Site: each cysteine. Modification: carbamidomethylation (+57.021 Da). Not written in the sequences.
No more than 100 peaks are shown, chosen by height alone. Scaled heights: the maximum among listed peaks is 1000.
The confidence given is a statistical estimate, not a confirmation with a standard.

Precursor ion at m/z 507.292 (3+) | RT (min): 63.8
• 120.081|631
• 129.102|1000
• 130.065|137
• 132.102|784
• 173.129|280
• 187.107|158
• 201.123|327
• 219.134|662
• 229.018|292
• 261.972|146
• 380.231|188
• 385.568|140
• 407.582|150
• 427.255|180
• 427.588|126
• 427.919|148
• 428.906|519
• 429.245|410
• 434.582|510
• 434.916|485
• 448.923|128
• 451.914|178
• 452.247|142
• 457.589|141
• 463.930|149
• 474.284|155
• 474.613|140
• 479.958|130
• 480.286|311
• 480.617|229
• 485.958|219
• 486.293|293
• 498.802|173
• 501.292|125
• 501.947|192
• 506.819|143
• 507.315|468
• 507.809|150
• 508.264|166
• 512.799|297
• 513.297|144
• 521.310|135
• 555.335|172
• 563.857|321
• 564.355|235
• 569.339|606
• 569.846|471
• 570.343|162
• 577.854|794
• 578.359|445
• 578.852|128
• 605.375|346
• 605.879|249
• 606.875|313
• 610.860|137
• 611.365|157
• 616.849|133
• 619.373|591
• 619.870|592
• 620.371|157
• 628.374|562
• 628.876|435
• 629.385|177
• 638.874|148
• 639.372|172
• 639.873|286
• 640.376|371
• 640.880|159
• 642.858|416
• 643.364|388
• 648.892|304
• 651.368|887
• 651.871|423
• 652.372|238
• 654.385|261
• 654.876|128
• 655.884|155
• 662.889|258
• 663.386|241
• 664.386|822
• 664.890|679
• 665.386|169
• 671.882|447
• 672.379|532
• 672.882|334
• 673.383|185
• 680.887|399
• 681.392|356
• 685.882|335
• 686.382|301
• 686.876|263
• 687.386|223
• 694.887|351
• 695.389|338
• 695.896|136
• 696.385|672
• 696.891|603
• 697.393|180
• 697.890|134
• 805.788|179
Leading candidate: KDVSRLRSVLM(ox)SL (secure)
Modifications: oxidation on M11
Monoisotopic mass: 1518.8552 Da
Matched intensity: 42%
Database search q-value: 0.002
Protein: Clathrin light chain B (CLTB, P09497)
Organism: Homo sapiens
Neutral mass: 1518.854 Da
Stretches of unproven order: V3-V9
Assignments:
651.368: b11++
664.386: y12-CH4SO++
577.854: b10++
132.102: y1
664.890: y12-CH4SO++ isotope
696.385: y12++
219.134: y2
569.339: b10-NH3++
696.891: y12++ isotope
569.846: b10-NH3++ isotope
578.359: b10++ isotope
651.871: b11++ isotope
642.858: b11-NH3++
643.364: b11-NH3++ isotope
694.887: b12++
695.389: b12++ isotope
685.882: b12-H2O++
201.123: y2-H2O
606.875: y11-CH4SO++
686.382: b12-H2O++ isotope
512.799: b9-NH3++
486.293: p-CH4SO+++ isotope
652.372: b11++ 2nd isotope
485.958: p-CH4SO+++
697.393: y12++ 2nd isotope
639.372: y11++ isotope
665.386: y12-CH4SO++ 2nd isotope
570.343: b10-NH3++ 2nd isotope
638.874: y11++
513.297: b9-NH3++ isotope
695.896: b12++ 2nd isotope
521.310: b9++
697.890: y12++ 3rd isotope
501.292: p-H2O+++

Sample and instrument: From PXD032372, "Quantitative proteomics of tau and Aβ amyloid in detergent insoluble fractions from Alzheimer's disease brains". The sample was obtained from Homo sapiens. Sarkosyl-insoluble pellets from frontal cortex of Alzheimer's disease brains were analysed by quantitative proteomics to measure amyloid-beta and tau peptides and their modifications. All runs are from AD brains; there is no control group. Conditions of this sample: material: frontal cortex; clinical group: Alzheimer's disease. Protease for the digest: Lys-N. Fragmentation was carried out by HCD, with Orbitrap Eclipse as the instrument.